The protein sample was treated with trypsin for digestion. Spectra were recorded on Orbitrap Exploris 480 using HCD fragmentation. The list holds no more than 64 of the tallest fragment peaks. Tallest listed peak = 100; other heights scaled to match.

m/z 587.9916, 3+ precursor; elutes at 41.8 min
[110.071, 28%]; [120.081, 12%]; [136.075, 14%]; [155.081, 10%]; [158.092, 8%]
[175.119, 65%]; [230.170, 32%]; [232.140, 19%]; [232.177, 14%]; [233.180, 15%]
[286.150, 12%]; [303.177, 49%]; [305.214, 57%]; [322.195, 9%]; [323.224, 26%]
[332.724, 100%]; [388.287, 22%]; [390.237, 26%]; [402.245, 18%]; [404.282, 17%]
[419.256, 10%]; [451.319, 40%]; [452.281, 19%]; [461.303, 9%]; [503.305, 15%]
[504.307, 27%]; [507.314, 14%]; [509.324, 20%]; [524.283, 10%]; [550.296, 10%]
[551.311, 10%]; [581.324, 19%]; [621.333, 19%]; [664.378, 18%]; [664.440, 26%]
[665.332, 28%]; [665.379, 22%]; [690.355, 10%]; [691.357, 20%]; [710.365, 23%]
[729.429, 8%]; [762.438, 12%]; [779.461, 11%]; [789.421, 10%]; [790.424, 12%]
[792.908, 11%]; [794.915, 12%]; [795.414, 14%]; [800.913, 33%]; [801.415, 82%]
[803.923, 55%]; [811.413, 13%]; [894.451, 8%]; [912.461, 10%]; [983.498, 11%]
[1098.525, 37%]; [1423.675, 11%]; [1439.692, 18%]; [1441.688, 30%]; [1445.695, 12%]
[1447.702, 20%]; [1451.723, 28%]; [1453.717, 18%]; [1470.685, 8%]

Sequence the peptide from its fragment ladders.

Neutral mass 1760.953 Da (precursor m/z 587.9916, 3+).

Series: y; read from: C-terminus; start: water plus a proton (19.018):
y1 451.319: +432.301 = K(+304.21)
y3 664.440: +213.121 = possibly G + R, or N + V (order not shown)
y4 779.461: +115.021 = D
Intact peptide (MH+) less the final y ion: 982.50 = a gap of unknown composition

b series, reading in from the N-terminus, initial value a proton (1.007):
b1 452.281: +451.274 = F with the terminal +304.21
b2 581.324: +129.043 = E
b3 710.365: +129.041 = E
b4 811.413: +101.048 = T
b5 912.461: +101.048 = T
b6 983.498: +71.037 = A
b7 1098.525: +115.027 = D
Delta (MH+ - H2O - last b): 645.42 = a gap of unknown composition

That gives (tmtpro)-FEETTAD{213.121}K(tmtpro); these steps do not settle the rest.

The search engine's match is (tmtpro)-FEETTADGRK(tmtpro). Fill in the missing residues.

213.121 = GR (calculated 213.123)
Total: 1760.955 Da calculated, 1760.953 Da from the precursor.

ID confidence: very strong
Assignments: y3²⁺ (332.724), intact tag (305.214), y1 (451.319), b7 (1098.525), y3 (664.440), y4²⁺ (390.237), b3 (710.365), b1 (452.281), b2 (581.324), b4 (811.413), y4-NH3 (762.438), F immonium (120.081), b6 (983.498), y4 (779.461), b5 (912.461), b5-H2O (894.451)